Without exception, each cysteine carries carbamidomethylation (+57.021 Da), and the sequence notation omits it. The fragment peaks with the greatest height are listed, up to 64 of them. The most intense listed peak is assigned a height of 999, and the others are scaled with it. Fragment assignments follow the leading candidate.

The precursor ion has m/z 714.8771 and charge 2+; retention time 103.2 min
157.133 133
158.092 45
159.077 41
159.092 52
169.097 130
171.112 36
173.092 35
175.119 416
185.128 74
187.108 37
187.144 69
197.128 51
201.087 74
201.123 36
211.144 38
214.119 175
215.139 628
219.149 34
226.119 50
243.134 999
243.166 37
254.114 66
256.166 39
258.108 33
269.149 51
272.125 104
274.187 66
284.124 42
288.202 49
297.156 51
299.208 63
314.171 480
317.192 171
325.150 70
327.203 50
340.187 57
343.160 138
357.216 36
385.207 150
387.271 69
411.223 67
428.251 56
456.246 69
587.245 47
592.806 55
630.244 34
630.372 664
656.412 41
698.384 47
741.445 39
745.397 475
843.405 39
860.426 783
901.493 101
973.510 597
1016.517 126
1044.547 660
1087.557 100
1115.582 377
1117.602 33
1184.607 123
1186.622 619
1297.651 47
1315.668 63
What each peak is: 175.119 y1, 274.187 y2, 387.271 y3, 630.372 y5, 745.397 y6, 860.426 y7, 973.510 y8, 1044.547 y9, 1115.582 y10, 1186.622 y11, 1315.668 y12, 243.134 b2, 314.171 b3, 385.207 b4, 456.246 b5, 158.092 y1-17, 843.405 y7-17, 1297.651 y12-18, 215.139 a2, 428.251 a5, 157.133 int. AI-28, 173.092 int. EA-28, 185.128 int. AI, 201.087 int. EA, 214.119 int. AAA, 254.114 int. EAA-18, 256.166 int. AAI, 272.125 int. EAA, 327.203 int. AAAI, 343.160 int. EAAA, 159.092 imm(W)
Plausible peptides:
#1 LEAAAIDDGWLVR (very high)
PTMs: none
Theoretical neutral mass: 1427.7409 Da
Share of listed intensity explained: 81%
Backbone bonds with an ion: 11 of 12
Observed mass: 1427.740 Da
Residues the ladder does not order: G9-W10

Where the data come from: organism=Cupriavidus metallidurans CH34. Experimental condition: medium: Tris-buffered mineral salt medium with sodium gluconate. Proteins were cut into peptides with trypsin. Acquisition: HCD on Orbitrap Exploris 480.